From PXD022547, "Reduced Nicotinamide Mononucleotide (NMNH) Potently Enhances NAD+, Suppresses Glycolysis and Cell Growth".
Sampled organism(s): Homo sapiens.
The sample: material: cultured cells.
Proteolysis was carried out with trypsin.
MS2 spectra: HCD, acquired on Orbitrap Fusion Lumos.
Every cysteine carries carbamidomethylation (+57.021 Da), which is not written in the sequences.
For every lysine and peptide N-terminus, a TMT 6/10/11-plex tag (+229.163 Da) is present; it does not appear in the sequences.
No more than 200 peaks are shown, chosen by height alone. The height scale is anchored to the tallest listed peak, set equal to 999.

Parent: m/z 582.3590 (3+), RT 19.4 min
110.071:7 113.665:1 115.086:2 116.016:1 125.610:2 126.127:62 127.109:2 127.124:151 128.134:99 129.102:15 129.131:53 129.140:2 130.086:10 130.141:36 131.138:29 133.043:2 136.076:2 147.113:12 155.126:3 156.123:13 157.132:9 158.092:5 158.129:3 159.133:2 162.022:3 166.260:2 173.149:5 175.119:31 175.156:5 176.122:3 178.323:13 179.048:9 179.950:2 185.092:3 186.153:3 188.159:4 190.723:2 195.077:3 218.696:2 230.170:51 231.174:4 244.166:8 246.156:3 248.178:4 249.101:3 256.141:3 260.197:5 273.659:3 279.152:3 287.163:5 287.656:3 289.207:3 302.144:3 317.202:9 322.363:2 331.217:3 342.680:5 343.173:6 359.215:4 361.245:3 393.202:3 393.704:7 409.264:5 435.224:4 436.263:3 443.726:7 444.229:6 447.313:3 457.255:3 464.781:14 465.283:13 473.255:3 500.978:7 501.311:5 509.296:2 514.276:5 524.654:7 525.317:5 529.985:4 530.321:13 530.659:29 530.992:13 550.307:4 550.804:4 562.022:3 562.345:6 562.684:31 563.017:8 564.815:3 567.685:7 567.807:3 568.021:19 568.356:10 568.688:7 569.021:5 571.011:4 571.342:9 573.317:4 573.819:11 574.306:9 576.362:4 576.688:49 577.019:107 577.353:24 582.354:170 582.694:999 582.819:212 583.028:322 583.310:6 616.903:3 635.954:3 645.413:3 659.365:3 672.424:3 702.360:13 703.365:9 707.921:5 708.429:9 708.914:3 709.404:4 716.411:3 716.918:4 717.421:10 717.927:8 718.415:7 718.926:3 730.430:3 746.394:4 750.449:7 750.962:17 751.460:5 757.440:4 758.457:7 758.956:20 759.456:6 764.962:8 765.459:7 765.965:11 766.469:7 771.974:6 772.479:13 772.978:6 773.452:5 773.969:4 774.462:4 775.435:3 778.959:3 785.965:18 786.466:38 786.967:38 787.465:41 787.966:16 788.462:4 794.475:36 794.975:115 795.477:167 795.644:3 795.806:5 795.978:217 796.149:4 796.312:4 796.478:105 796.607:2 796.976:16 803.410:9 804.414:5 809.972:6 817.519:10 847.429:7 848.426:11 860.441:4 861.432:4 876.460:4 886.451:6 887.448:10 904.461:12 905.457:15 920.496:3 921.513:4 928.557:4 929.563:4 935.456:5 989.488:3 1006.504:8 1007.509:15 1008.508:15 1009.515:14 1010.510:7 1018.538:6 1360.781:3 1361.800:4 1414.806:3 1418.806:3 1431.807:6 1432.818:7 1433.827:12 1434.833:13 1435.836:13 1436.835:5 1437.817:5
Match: TKEGKGPNAR
Posterior probability: 0.90
Modified residues: only the fixed ones
Calculated mass: 1744.0564 Da
Precursor mass error: -0.7 ppm
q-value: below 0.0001
Protein: Chromodomain-helicase-DNA-binding protein 4 (CHD4, Q14839)
Location: 262-271
Neutral mass: 1744.055 Da
Ions assigned:
| m/z | ion |
|---|---|
| 175.119 | y1 |
| 246.156 | y2 |
| 457.255 | y4 |
| 514.276 | y5 |
| 436.263 | y6^2+ |
| 928.557 | y7 |
| 464.781 | y7^2+ |
| 707.921 | y9^2+ |
| 331.217 | b1 |
| 817.519 | b3 |
| 409.264 | b3^2+ |
| 750.449 | b8^2+ |
| 785.965 | b9^2+ |
| 158.092 | y1-17 |
| 343.173 | y3-17 |
| 576.362 | p-18^3+ |
| 576.688 | p-17^3+ |
| 230.170 | whole tag |
| 126.127 | tag reporter |
| 127.124 | tag reporter |
| 128.134 | tag reporter |
| 129.131 | tag reporter |
| 129.140 | tag reporter |
| 130.141 | tag reporter |
| 131.138 | tag reporter |
| 176.122 | y1 13C |
| 231.174 | whole tag 13C |
| 465.283 | y7^2+ 13C |
| 929.563 | y7 13C |